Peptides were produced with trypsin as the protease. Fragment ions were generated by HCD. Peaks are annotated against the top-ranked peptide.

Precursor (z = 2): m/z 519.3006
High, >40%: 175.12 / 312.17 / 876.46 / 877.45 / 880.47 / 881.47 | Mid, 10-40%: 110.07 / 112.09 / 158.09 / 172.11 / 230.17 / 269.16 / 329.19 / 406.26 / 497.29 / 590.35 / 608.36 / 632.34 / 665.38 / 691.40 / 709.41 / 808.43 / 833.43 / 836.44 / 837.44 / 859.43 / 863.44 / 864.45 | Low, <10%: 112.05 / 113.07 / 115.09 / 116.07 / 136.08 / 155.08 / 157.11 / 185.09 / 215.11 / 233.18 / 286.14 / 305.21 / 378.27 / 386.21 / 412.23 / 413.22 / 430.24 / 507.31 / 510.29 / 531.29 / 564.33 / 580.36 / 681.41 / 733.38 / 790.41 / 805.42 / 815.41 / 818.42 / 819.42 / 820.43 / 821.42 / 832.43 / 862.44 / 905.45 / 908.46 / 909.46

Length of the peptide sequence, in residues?
7 residues in total.

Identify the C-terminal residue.
R (arginine).

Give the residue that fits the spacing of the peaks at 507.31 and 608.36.
The peaks are 101.05 apart, matching threonine (T) with residue mass 101.05.

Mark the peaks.
175.12 y1 +R | 329.19 y3 +PG | 430.24 y4 +T | 531.29 y5 +T | 632.34 y6 +T | 406.26 b1 +[TMTpro]-T | 507.31 b2 +T | 608.36 b3 +T | 709.41 b4 +T | 157.11 y1-H2O | 158.09 y1-NH3 | 215.11 y2-NH3 | 312.17 y3-NH3 | 412.23 y4-H2O | 413.22 y4-NH3 | 590.35 b3-H2O | 691.40 b4-H2O | 378.27 a1 | 580.36 a3 | 681.41 a4 | 510.29 precursor-H2O++ | 112.09 immonium R-NH3 | 305.21 intact tag

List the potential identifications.
[TMTpro]-TTTTPGR
Certainty: very high

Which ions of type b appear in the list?
b1, b2, b3 and b4.

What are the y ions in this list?
y1, y3, y4, y5 and y6.

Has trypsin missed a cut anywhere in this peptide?
There are none.